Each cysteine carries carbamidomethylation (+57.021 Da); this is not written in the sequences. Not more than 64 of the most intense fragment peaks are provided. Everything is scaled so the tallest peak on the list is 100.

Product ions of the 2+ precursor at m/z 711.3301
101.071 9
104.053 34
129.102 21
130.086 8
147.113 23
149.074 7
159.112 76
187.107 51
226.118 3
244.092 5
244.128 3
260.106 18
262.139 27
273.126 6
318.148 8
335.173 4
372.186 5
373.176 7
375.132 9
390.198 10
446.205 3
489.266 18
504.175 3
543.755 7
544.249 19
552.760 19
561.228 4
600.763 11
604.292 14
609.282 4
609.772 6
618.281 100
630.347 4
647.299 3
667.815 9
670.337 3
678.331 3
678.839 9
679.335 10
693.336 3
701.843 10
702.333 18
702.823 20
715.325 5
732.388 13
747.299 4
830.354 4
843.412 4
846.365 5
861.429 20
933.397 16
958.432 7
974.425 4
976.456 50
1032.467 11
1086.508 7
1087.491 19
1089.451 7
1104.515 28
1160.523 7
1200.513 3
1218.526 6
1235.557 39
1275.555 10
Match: SVMQDEKDVQDK
ID confidence: very high, 99%
Could also be: none close
Calculated mass: 1420.6504 Da; Precursor error: -3.3 ppm; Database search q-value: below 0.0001; Order not shown by the fragments: none
Fragment ions: {"immonium Q": 101.071, "immonium M": 104.053, "y1-H2O": 129.102, "y1-NH3": 130.086, "y1": 147.113, "a2": 159.112, "b2": 187.107, "int QD": 244.092, "y2-H2O": 244.128, "int MQ": 260.106, "y2": 262.139, "b3": 318.148, "y3-H2O": 372.186, "int MQD": 375.132, "y3": 390.198, "b4": 446.205, "y4": 489.266, "int MQDE": 504.175, "y9-H2O^2": 543.755, "y9-NH3^2": 544.249, "y9^2": 552.760, "b5": 561.228, "y5": 604.292, "y10-H2O^2": 609.282, "y10-NH3^2": 609.772, "y10^2": 618.281, "y11^2": 667.815, "precursor-H2O^2": 702.333, "precursor-NH3^2": 702.823, "y6": 732.388, "y7-H2O": 843.412, "y7": 861.429, "b8": 933.397, "y8": 976.456, "b9": 1032.467, "y9-H2O": 1086.508, "y9-NH3": 1087.491, "y9": 1104.515, "b10": 1160.523, "y10-NH3": 1218.526, "y10": 1235.557, "b11": 1275.555}

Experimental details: The peptides result from digestion with trypsin. Tandem mass spectra were obtained on Orbitrap Exploris 480 by means of HCD fragmentation.